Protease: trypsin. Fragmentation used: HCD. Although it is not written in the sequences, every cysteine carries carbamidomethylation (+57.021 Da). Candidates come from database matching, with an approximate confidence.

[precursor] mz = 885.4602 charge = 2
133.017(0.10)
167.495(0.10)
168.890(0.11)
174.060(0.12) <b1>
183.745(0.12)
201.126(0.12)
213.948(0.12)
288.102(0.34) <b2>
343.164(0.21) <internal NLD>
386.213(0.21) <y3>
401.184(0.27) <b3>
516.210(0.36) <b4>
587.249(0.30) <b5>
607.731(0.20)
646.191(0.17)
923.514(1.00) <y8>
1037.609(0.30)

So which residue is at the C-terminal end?
It is arginine (R).

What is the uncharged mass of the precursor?
1768.906 Da, the result of (m/z minus 1.00728) times 2.

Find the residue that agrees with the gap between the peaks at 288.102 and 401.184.
The residue matching the gap of 113.082 is leucine or isoleucine (L/I), residue mass 113.084.

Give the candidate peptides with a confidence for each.
[+42.0106]-MNLDAFLPPMLVPNR - high, 99%